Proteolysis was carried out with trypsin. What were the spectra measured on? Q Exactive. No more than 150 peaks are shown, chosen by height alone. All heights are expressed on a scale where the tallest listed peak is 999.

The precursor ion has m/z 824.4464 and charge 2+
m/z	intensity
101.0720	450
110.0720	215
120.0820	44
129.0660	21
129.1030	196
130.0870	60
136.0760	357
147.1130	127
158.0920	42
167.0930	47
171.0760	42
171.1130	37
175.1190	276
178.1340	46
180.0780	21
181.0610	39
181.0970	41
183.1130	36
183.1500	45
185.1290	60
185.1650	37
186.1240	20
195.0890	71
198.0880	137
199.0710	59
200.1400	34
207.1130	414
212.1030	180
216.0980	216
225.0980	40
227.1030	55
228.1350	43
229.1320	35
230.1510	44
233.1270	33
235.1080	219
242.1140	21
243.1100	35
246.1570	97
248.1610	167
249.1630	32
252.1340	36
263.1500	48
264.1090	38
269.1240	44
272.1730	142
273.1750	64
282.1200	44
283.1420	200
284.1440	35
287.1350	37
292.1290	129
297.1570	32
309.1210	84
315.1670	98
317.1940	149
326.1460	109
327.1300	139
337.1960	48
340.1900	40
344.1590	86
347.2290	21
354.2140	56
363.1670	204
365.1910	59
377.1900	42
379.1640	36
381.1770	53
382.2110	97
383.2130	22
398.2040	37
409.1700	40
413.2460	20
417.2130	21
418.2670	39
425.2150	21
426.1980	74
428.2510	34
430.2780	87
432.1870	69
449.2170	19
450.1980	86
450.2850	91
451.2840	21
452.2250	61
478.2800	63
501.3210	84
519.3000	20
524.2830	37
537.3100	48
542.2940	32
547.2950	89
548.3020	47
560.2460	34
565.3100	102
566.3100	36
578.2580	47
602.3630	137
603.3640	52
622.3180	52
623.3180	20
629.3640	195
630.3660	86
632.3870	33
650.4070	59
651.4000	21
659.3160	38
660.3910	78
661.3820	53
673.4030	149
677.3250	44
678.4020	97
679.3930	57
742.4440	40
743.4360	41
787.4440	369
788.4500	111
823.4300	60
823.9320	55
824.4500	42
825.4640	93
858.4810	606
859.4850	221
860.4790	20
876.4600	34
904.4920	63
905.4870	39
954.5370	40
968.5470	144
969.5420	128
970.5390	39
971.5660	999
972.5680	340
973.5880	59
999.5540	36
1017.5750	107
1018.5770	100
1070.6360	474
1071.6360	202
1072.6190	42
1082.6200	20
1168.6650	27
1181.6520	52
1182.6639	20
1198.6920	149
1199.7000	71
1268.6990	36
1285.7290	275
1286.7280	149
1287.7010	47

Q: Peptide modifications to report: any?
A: No.

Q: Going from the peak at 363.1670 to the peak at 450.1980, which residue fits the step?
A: They sit 87.0310 apart, and that matches serine (S) (residue mass 87.0320).

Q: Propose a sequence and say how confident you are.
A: AYQSQVLANATALAAR
Match confidence: almost certain

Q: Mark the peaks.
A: [(971.5660, "y(10)"), (858.4810, "y(9)"), (1070.6360, "y(11)"), (101.0720, "imm Q"), (207.1130, "a(2)"), (787.4440, "y(8)"), (136.0760, "imm Y"), (972.5680, "y(10) 13C"), (175.1190, "y(1)"), (1285.7290, "y(13)"), (859.4850, "y(9) 13C"), (235.1080, "b(2)"), (216.0980, "int(QS)"), (363.1670, "b(3)"), (1071.6360, "y(11) 13C"), (673.4030, "y(7)"), (317.1940, "y(3)"), (1198.6920, "y(12)"), (1286.7280, "y(13) 13C"), (198.0880, "int(QS-18)"), (602.3630, "y(6)"), (292.1290, "int(YQ)"), (788.4500, "y(8) 13C"), (326.1460, "int(QSQ-18)"), (315.1670, "int(SQV)"), (246.1570, "y(2)"), (430.2780, "y(4)"), (344.1590, "int(QSQ)"), (450.1980, "b(4)"), (1199.7000, "y(12) 13C"), (432.1870, "b(4)-18"), (185.1290, "int(LA)"), (603.3640, "y(6) 13C"), (578.2580, "b(5)"), (269.1240, "int(NAT-18)"), (677.3250, "b(6)"), (228.1350, "int(QV)"), (824.4500, "precursor^2"), (158.0920, "y(1)-17"), (954.5370, "y(10)-17"), (659.3160, "b(6)-18"), (287.1350, "int(NAT)"), (1268.6990, "y(13)-17"), (379.1640, "int(YQS)"), (229.1320, "y(2)-17"), (200.1400, "int(QV-28)"), (428.2510, "int(SQVL)"), (560.2460, "b(5)-18"), (297.1570, "int(SQV-18)")]

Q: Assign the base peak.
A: Ion: y(10). m/z: 971.5660. Corresponds to the last 10 residues (LANATALAAR), charge 1+.